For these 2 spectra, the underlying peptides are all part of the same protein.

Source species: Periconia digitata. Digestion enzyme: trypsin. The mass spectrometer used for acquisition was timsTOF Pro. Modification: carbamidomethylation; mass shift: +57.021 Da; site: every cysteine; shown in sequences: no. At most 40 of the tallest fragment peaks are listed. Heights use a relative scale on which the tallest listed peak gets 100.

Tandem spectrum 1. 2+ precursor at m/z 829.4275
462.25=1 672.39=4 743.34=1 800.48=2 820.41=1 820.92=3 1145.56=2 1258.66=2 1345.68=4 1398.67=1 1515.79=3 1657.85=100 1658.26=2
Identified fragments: 462.25 -> y4; 672.39 -> y6 +PL; 800.48 -> y7 +K; 1145.56 -> y10 +DDD; 1258.66 -> y11 +L; 1345.68 -> y12 +S; 1515.79 -> y14 +GI; 1398.67 -> b14; 820.92 -> prec-17^2+; 1657.85 -> prec
Call: AAGISLDDDKPLSDIK
Certainty: 0.99
Other candidates: nothing close

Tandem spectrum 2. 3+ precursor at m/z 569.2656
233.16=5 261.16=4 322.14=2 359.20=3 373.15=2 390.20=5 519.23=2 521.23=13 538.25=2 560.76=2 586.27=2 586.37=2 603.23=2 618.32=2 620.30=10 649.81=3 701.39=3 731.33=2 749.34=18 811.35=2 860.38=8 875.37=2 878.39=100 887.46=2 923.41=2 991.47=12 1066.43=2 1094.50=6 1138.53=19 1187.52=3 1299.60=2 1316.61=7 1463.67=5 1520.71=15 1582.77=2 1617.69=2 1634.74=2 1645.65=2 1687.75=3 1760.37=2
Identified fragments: 359.20 -> y3 +PSR; 586.37 -> y5 +VK; 701.39 -> y6 +D; 887.46 -> y7 +W; 1316.61 -> y11; 1463.67 -> y12 +F; 1520.71 -> y13 +G; 1634.74 -> y14 +N; 1299.60 -> y11-17; 649.81 -> y11-18^2+; 1617.69 -> y14-17; 373.15 -> b4-17
Call: ANGFEDNAWDVKPSR
Certainty: 0.99
Other candidates: nothing close

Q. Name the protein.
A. Actin cytoskeleton-regulatory complex protein SLA1 (PDIGIT_LOCUS5138, A0A9W4XHH1).

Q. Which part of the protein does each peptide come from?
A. AAGISLDDDKPLSDIK (582-597), ANGFEDNAWDVKPSR (763-777).

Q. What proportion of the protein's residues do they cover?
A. 31 out of 1117 residues (3%).